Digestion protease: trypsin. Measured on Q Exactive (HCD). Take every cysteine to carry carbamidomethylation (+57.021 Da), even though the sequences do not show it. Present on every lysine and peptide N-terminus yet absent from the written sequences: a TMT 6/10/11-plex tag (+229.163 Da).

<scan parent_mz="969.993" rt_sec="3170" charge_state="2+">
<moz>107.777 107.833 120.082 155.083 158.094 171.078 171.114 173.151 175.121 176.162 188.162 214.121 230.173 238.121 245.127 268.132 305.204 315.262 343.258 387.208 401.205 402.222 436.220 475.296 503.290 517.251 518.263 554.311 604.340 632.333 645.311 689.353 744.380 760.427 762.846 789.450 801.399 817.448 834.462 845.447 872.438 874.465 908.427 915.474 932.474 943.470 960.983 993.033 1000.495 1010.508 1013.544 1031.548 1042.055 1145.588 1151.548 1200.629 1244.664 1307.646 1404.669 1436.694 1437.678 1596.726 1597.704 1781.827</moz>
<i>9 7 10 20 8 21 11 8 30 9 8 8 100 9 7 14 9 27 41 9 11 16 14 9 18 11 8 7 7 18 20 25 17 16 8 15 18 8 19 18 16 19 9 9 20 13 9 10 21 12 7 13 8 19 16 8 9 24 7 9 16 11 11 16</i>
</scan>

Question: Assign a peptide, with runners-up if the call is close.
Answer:
#1 LCEGVGSVNVCVSSSR (very high, 99%)

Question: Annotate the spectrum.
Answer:
158.094,y1-NH3
175.121,y1
214.121,int(VN)
230.173,tag ion
245.127,y2-NH3
315.262,a1
343.258,b1
436.220,y4
475.296,a2
503.290,b2
518.263,y5-NH3
604.340,a3
632.333,b3
689.353,b4
817.448,a6
845.447,b6
908.427,y8
932.474,b7
960.983,parent-H2O²⁺
1013.544,b8-H2O
1031.548,b8
1145.588,b9
1151.548,y11
1244.664,b10
1307.646,y13
1436.694,y14
1596.726,y15